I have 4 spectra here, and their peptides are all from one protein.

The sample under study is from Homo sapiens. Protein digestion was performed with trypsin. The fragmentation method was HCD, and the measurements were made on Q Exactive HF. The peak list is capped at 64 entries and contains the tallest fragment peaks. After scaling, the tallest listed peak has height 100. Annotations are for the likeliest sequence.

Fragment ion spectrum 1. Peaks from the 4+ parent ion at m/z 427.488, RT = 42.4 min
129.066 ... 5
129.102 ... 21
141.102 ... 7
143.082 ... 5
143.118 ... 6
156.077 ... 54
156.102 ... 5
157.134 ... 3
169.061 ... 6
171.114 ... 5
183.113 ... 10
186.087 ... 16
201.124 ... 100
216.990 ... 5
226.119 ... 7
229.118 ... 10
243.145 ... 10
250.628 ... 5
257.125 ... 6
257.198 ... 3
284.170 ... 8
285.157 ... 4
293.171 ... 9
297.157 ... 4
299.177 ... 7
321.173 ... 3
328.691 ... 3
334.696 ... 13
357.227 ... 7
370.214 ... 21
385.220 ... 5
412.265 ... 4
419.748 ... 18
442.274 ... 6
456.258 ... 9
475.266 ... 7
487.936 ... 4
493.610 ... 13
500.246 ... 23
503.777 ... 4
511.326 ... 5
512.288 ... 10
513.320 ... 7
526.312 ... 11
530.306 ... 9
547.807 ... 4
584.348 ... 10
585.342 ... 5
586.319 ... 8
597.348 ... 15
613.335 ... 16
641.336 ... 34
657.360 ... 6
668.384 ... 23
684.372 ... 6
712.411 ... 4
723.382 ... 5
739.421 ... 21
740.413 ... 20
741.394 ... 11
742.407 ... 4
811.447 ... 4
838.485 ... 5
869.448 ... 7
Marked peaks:
129.066: int. AG
143.082: int. AA
143.118: int. VA-CO
156.077: y1
171.114: int. VA
186.087: int. GQ
201.124: a2
229.118: b2
243.145: int. NK
250.628: b4^2
257.125: int. AGQ
257.198: int. KK
284.170: y2
285.157: int. GQV
299.177: y5^2
334.696: y6^2
370.214: y7^2
385.220: int. LDR
412.265: y3
419.748: y8^2
442.274: int. ANKK
456.258: int. DRIA
493.610: y14^3
500.246: b4
503.777: y10-NH3^2
512.288: y10^2
526.312: y4
547.807: y11^2
597.348: y5
613.335: b5
668.384: y6
684.372: b6
723.382: b7-H2O
739.421: y7
741.394: b7
838.485: y8
869.448: b8
Call: DLDRIAGQVAAANKKH 0.99

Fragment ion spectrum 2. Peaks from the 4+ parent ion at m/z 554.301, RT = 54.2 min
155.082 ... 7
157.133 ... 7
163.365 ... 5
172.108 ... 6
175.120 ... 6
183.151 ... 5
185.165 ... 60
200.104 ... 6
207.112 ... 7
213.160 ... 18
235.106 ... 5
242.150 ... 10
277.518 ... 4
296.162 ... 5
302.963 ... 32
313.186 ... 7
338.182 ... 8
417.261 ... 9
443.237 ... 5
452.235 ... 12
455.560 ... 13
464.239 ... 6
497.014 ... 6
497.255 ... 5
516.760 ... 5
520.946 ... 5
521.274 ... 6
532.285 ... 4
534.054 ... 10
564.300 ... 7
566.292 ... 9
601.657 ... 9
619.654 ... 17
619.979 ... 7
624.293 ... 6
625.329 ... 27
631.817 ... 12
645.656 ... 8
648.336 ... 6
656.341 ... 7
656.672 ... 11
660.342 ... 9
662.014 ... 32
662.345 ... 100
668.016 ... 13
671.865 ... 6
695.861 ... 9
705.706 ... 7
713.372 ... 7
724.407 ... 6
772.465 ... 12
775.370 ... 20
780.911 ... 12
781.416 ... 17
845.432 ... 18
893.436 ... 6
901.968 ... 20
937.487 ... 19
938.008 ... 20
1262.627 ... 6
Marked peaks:
172.108: y3-NH3^2
185.165: a2
200.104: int. QA
213.160: b2
242.150: int. LQ
313.186: int. LQA
417.261: y4
443.237: y8-H2O^2
452.235: y8^2
464.239: y12^3
516.760: y9^2
520.946: y14^3
532.285: y5
566.292: y10^2
601.657: y16^3
625.329: y17^3
631.817: y11^2
660.342: y6
668.016: y18^3
695.861: y12^2
705.706: y19^3
775.370: y7
780.911: y14^2
781.416: y14^2 13C
845.432: y15^2
901.968: y16^2
937.487: y17^2
1262.627: y11
Call: VLQALEGLKMVEKDQDGGRK 0.99

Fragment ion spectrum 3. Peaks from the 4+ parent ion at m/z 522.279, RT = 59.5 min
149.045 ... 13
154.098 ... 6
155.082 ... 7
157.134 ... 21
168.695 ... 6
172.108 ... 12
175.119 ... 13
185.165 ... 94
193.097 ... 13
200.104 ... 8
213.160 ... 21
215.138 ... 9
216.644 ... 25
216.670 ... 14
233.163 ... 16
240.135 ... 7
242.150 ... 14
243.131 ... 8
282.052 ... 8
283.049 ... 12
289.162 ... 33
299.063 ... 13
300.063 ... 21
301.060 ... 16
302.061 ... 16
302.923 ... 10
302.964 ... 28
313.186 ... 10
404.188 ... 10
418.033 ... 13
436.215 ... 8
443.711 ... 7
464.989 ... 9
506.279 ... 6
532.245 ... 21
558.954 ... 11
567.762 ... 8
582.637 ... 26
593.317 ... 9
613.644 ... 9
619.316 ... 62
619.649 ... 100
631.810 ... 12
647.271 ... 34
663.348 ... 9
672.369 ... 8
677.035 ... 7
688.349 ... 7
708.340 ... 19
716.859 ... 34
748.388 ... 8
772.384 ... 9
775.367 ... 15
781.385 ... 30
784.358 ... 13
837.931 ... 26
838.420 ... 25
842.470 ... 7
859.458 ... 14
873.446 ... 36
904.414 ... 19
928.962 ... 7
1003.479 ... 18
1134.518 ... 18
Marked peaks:
172.108: int. QA-CO
175.119: y1
185.165: a2
200.104: int. QA
213.160: b2
215.138: int. LE-CO
242.150: int. LQ
243.131: int. LE
289.162: y3
313.186: int. LQA
404.188: y4
532.245: y5
558.954: y15^3
567.762: y10^2
582.637: y16^3
631.810: y11^2
647.271: y6
688.349: y12^2
708.340: y13-NH3^2
716.859: y13^2
772.384: y14-H2O^2
775.367: y7
781.385: y14^2
837.931: y15^2
873.446: y16^2
904.414: y8
928.962: y17-NH3^2
1003.479: y9
1134.518: y10
Call: VLQALEGLKMVEKDQDGGR 0.99

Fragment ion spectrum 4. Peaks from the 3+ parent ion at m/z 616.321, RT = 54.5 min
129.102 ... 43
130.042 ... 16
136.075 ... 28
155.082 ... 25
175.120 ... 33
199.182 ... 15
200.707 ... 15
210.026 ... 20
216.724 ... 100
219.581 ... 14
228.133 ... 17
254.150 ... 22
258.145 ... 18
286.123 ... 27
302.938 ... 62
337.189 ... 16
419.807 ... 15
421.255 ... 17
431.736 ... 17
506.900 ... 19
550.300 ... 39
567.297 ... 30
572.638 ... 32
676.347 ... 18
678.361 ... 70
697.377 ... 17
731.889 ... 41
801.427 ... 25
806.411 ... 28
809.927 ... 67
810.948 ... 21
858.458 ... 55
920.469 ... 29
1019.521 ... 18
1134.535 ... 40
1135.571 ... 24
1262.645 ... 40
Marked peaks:
155.082: int. PG
175.120: y1
254.150: int. PGV
258.145: int. GVT
286.123: b3
421.255: y3
550.300: y4
567.297: b6-H2O
572.638: y15^3
678.361: y5
731.889: y12^2
801.427: y14-NH3^2
806.411: y6
809.927: y14^2
858.458: y15^2
920.469: y7
1019.521: y8
1134.535: y9
1262.645: y10
Call: MPGVTVKDVNQQEFVR 0.99

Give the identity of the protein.
Small ribosomal subunit protein eS19 (RPS19, P39019).

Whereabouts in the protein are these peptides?
MPGVTVKDVNQQEFVR (1-16), VLQALEGLKMVEKDQDGGR (103-121), VLQALEGLKMVEKDQDGGRK (103-122), DLDRIAGQVAAANKKH (130-145).

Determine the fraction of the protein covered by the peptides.
36% coverage, from 52 of 145 residues.